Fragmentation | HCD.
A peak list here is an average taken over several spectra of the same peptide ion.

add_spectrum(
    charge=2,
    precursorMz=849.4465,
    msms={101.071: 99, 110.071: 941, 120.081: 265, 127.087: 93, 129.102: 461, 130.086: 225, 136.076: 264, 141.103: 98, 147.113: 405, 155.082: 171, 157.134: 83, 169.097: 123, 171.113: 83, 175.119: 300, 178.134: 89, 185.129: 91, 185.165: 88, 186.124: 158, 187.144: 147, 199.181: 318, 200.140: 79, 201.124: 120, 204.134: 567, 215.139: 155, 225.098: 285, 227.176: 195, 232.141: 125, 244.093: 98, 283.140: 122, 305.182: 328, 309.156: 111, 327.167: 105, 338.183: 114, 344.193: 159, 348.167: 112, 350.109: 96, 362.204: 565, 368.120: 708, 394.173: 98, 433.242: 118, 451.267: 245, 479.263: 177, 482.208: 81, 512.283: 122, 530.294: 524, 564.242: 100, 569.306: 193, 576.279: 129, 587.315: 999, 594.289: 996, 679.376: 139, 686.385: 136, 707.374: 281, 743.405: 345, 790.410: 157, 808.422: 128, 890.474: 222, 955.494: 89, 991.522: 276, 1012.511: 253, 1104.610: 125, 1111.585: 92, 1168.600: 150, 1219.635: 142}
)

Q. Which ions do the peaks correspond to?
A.
* 147.113 = y1+
* 204.134 = y2+
* 305.182 = y3+
* 362.204 = y4+
* 433.242 = y5+
* 530.294 = y6+
* 587.315 = y7+
* 686.385 = y8+
* 743.405 = y9+
* 890.474 = y10+
* 991.522 = y11+
* 1104.610 = y12+
* 1219.635 = y13+
* 227.176 = b2+
* 479.263 = b4+
* 594.289 = b5+
* 707.374 = b6+
* 808.422 = b7+
* 955.494 = b8+
* 1012.511 = b9+
* 1111.585 = b10+
* 1168.600 = b11+
* 129.102 = y1-H2O+
* 130.086 = y1-NH3+
* 186.124 = y2-H2O+
* 344.193 = y4-H2O+
* 512.283 = y6-H2O+
* 569.306 = y7-H2O+
* 576.279 = b5-H2O+
* 790.410 = b7-H2O+
* 199.181 = a2+
* 451.267 = a4+
* 679.376 = a6+
* 127.087 = int. GP-CO
* 141.103 = int. PA-CO
* 155.082 = int. GP
* 169.097 = int. PA
* 187.144 = int. IT-CO
* 215.139 = int. IT
* 283.140 = int. GPAG
* 327.167 = int. PAGT
* 368.120 = int. DHD
* 110.071 = imm(H)
* 120.081 = imm(F)

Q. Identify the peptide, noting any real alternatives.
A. ILDHDITFGVGPAGTGK
Match probability: 99%
Also possible: n/a

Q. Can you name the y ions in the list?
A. y1, y2, y3, y4, y5, y6, y7, y8, y9, y10, y11, y12 and y13.